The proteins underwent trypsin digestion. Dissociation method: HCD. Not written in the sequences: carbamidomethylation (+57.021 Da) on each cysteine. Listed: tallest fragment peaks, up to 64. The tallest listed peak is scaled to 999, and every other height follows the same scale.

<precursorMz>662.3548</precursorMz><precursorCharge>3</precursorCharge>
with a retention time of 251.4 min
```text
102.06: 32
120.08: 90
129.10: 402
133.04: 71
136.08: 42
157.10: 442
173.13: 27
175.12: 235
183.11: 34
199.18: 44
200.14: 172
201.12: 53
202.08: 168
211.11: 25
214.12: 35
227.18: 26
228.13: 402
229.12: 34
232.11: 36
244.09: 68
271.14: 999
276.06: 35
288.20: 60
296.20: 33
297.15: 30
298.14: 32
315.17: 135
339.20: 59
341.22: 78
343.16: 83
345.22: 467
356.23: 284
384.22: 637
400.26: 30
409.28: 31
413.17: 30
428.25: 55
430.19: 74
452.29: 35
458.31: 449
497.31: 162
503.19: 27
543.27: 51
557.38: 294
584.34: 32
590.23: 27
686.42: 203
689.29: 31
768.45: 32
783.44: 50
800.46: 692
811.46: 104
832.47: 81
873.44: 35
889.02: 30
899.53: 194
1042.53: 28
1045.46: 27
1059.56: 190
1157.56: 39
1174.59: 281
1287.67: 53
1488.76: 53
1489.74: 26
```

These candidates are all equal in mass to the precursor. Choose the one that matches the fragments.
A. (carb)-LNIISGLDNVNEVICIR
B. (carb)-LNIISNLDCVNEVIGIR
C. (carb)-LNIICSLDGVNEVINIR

Final answer: B, (carb)-LNIISNLDCVNEVIGIR. In terms of matched b and y ions, the counts are 8 for A, 17 for B and 7 for C.

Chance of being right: 99%
Identified fragments: b2 271.14, y7 800.46, b3 384.22, y3 345.22, y4 458.31, b1 157.10, a1 129.10, NI internal 228.13, y5 557.38, a3 356.23, y10 1174.59, y1 175.12, y6 686.42, y8 899.53, y9 1059.56, NI-CO internal 200.14, SN internal 202.08, b4 497.31, ISN internal 315.17, b7 811.46, NLD internal 343.16, NII internal 341.22, SNLD internal 430.19, imm C(cam) 133.04, NE internal 244.09, y2 288.20, NIIS internal 428.25, IS internal 201.12, y11 1287.67, y7-NH3 783.44, II-CO internal 199.18, y10-NH3 1157.56, DC internal 276.06, VN internal 214.12, IS-H2O internal 183.11, LD internal 229.12, b5 584.34, imm E 102.06, ISN-H2O internal 297.15, y9-NH3 1042.53, NLDC internal 503.19, IS-CO internal 173.13, II internal 227.18